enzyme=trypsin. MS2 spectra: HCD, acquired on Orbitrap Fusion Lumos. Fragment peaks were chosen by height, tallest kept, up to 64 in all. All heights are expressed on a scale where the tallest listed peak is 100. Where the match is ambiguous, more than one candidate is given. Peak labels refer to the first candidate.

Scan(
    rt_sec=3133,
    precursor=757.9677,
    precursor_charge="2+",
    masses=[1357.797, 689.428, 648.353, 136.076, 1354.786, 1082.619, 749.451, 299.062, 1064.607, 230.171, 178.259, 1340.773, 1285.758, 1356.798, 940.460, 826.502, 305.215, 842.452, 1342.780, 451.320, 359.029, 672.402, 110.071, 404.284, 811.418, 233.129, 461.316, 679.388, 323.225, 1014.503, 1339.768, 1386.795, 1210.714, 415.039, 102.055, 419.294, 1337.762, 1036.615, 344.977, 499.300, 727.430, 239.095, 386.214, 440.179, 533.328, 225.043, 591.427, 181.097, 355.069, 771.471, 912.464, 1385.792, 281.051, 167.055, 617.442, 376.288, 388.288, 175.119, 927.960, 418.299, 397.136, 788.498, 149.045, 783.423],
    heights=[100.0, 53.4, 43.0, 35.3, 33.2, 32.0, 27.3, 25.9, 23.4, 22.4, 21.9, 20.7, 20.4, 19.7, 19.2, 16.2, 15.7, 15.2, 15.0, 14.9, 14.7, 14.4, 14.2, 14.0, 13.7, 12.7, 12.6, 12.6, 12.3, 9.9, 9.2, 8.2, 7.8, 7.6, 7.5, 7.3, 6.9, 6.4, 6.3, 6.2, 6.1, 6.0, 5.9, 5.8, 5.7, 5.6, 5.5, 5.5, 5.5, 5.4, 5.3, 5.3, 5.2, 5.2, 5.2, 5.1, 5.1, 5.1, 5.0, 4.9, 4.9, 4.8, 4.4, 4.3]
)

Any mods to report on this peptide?
Yes - a TMTpro tag on the N-terminus and a TMTpro tag on K7.

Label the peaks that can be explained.
102.055 is imm(E); 305.215 is intact tag; 451.320 is y1; 461.316 is b1; 672.402 is b3-NH3; 689.428 is b3; 727.430 is y3; 749.451 is precursor-NH3 2+; 771.471 is b4-NH3; 788.498 is b4; 826.502 is y4; 1036.615 is a6; 1064.607 is b6

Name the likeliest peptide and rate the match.
#1 [TMTpro]-RLDVFEK[TMTpro] [0.95]

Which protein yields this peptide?
26S proteasome non-ATPase regulatory subunit 1 (Psmd1, Q3TXS7), residues 159 to 165.

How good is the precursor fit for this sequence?
We calculate m/z 757.9630, so the error is +6.3 ppm.

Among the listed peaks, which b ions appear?
b1, b3, b4 and b6.